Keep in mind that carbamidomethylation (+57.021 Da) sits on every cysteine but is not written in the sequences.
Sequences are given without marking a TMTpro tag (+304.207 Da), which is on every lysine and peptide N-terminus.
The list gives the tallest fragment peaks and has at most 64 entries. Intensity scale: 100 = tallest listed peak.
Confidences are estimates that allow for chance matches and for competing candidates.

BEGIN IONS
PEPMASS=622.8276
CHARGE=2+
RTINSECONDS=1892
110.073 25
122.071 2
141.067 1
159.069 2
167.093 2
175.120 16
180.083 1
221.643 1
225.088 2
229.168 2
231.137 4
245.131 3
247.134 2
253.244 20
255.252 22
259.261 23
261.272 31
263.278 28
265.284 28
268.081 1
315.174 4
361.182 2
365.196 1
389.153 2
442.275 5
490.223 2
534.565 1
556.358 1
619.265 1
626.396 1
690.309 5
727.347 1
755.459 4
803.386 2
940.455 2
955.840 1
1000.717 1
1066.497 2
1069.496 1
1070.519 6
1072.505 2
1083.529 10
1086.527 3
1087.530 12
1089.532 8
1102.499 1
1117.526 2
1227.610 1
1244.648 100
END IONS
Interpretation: HIAEEADR
Reliability: 90%
Elemental formula: C46[13C]7H86N14[15N]2O18
Theoretical neutral mass: 1243.6482 Da
Bond coverage: 6 of 7
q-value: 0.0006
Precursor neutral mass: 1243.641 Da
Peak annotations:
mz,ion
175.12,y1
361.18,y3
490.22,y4
619.27,y5
690.31,y6
803.39,y7
442.28,b1
626.40,b3
1244.65,precursor
110.07,imm(H)

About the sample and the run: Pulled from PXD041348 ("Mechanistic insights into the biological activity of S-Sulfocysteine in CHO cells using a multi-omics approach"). The sample was prepared from Cricetulus griseus. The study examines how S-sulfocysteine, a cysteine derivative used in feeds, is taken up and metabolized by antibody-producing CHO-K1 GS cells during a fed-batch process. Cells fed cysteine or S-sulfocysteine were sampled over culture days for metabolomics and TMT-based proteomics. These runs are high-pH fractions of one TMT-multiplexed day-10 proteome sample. Sample details: run type: fraction series; strain: CHO-K1 GS; material: cells; extract: tryptic peptides, high pH reversed-phase fraction; fraction: fraction 1. The digestion used trypsin. Spectrometer: timsTOF Pro.